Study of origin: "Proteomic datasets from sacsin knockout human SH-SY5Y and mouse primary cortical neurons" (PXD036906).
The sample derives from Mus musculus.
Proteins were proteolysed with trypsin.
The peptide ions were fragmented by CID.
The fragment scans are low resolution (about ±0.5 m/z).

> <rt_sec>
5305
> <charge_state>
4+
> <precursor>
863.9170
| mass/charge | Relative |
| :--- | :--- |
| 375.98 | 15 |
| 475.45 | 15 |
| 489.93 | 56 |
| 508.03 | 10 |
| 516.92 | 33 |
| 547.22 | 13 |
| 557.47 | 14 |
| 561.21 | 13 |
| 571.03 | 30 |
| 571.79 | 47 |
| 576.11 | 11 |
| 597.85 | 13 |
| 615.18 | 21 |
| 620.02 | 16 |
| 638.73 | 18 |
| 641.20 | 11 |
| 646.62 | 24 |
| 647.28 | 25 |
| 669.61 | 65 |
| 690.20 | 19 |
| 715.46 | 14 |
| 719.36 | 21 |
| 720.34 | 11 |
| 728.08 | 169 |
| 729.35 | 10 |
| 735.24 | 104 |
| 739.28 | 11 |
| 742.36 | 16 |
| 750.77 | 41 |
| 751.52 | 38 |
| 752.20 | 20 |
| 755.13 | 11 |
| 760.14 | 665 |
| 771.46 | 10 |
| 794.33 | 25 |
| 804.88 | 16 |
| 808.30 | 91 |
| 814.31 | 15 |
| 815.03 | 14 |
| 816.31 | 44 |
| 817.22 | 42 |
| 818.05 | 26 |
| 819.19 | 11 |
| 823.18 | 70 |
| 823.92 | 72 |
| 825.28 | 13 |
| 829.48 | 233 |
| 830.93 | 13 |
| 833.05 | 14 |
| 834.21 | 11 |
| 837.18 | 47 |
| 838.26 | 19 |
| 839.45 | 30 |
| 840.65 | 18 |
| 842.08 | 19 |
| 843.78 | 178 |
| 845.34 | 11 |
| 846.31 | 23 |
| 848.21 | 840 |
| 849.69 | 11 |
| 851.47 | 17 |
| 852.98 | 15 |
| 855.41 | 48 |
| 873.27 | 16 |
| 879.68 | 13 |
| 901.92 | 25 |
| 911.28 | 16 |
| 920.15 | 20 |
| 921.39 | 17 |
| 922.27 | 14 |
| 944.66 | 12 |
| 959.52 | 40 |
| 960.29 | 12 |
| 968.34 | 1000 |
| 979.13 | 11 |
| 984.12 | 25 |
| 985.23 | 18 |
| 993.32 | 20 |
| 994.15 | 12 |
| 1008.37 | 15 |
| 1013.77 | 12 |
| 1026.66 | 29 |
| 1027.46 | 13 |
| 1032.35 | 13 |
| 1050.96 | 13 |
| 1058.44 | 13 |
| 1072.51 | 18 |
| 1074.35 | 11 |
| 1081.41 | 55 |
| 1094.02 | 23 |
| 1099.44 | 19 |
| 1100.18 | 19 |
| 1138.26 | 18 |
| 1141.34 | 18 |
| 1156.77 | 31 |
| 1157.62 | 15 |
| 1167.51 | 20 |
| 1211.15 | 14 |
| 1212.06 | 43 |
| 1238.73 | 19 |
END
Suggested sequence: (+229.16)-YK(+229.16)VEYPVMYSTDPENGHM(+15.99)FNC(+57.02)IQR
Chance of being right: 99%
Precursor error: -0.5 ppm
Explained intensity: 38%
Backbone bonds with an ion: 5 of 23
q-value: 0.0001
From protein: Glutathione S-transferase 3, mitochondrial (Mgst3, Q9CPU4)
Location: 36-59
Species: Mus musculus
Residues the ladder does not order: Y1-E4, P6-V7, Y9-D12, P13-R24
Ion assignments:
ion	m/z
y12^2	760.14
y19^2	1156.77
b4^2	489.93
b7^2	669.61
b8^2	735.24
b12^2	968.34
y13-18^2	808.30